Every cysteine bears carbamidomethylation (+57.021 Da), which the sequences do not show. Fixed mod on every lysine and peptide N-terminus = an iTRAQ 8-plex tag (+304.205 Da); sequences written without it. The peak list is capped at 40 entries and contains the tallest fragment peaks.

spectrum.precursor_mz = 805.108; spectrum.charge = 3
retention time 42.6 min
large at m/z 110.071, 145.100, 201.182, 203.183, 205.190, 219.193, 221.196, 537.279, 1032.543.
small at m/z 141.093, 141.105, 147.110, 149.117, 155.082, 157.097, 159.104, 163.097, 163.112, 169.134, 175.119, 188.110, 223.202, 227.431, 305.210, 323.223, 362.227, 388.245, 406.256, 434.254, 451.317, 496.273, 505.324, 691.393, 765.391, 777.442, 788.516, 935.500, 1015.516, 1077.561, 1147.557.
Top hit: TVVKDDDPGILDQFSR
Est. probability: 99%
Runners-up: none in contention
Modified residues: only the fixed ones
Observed mass: 2412.302 Da
Fragment ions:
175.119	y1
537.279	y4
765.391	y6
935.500	y8
1032.543	y9
1147.557	y10
406.256	b1
505.324	b2
691.393	b7++
1015.516	y9-NH3
496.273	int(PGILD)

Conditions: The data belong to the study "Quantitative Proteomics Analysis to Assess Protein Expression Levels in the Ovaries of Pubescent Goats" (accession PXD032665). Biological source: Capra hircus. Experimental condition: strain: Anhui white goat; material: ovary; itraq mix: prepubertal and pubertal ovaries. The proteins were cleaved with trypsin. Measured on Q Exactive HF.